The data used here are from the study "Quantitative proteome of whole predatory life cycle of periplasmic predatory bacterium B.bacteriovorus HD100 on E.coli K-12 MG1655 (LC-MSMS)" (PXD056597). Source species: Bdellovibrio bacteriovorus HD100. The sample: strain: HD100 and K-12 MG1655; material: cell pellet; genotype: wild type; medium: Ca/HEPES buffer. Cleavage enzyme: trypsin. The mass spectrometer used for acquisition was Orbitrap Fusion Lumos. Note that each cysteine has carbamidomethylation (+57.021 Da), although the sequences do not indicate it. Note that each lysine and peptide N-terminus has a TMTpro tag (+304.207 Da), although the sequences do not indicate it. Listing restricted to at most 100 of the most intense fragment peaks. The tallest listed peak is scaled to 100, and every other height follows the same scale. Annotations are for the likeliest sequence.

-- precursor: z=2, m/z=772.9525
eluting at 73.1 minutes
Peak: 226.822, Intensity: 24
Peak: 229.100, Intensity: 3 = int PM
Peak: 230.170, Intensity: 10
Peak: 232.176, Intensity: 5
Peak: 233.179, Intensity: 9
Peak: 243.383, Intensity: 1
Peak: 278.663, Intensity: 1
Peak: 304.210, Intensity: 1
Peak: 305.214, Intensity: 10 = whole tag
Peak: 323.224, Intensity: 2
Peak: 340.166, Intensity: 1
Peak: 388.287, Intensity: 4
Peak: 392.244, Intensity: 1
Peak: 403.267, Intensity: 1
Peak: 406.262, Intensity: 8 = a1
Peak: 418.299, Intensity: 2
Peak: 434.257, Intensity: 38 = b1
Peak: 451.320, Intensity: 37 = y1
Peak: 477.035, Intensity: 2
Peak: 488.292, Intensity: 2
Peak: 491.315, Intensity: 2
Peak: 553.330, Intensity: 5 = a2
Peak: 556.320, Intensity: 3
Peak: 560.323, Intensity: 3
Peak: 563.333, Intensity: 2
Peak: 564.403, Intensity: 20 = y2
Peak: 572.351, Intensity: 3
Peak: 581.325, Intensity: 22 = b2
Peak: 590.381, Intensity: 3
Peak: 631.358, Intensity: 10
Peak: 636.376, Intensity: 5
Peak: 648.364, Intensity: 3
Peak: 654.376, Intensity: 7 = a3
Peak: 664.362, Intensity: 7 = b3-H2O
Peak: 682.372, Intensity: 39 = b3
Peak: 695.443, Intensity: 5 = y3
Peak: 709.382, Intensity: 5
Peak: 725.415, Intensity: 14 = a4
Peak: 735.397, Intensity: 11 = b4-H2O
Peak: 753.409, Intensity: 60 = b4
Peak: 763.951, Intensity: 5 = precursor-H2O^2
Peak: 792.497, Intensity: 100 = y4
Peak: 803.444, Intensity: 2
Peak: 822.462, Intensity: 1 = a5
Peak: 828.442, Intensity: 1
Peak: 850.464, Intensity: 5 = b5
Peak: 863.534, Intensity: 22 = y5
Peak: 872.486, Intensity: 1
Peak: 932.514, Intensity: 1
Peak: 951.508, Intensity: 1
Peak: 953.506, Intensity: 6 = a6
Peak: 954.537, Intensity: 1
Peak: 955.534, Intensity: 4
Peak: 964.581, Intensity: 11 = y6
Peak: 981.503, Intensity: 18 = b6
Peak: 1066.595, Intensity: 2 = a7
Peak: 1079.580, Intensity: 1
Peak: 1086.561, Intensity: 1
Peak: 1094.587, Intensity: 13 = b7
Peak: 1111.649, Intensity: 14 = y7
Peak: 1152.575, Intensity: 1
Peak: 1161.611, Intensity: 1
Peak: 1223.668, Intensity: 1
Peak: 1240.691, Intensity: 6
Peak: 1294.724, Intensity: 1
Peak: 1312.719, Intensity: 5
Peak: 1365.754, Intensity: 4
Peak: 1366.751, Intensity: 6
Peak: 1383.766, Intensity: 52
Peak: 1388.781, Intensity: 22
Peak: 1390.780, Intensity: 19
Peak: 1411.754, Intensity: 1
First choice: EFTAPMLK
Assignment confidence: high
Modifications: only the fixed ones; Theoretical neutral mass: 1543.8929 Da; Matched intensity: 67%; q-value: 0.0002; Taxon: Bdellovibrio bacteriovorus; Neutral mass: 1543.890 Da; Order taken from the database: none